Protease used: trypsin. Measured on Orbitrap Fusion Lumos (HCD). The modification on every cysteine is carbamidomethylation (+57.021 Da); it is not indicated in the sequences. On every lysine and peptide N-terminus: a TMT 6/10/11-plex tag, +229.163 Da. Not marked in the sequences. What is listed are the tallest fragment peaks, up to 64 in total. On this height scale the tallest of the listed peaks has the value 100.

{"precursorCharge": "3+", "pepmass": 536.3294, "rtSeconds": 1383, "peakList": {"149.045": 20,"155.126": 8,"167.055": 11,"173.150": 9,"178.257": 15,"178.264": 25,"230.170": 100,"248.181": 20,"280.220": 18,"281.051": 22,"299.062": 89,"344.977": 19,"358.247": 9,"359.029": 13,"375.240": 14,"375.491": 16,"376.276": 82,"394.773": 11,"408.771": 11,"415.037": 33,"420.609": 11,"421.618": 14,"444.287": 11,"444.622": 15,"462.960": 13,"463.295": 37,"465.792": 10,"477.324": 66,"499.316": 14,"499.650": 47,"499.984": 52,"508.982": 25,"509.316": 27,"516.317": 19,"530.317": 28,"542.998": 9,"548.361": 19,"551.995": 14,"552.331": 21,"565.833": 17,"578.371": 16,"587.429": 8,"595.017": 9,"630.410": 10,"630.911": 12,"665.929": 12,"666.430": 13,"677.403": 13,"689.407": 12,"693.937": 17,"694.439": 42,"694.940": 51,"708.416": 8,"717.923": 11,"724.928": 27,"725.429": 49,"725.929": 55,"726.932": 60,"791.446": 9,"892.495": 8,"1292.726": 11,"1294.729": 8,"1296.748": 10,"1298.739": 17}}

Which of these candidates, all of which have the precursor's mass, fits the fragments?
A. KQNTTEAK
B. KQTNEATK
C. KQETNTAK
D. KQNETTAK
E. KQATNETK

The answer is B. Count of matched b and y ions: 7 for A, 12 for B, 6 for C, 6 for D and 7 for E.

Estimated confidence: 0.99
Annotation:
| m/z | ion |
|---|---|
| 230.170 | tag ion |
| 376.276 | y1 |
| 477.324 | y2 |
| 530.317 | b5++ |
| 548.361 | y3 |
| 565.833 | b6++ |
| 677.403 | y4 |
| 408.771 | b3++ |
| 465.792 | b4++ |
| 791.446 | y5 |
| 358.247 | b2++ |
| 587.429 | b1 |
| 892.495 | y6 |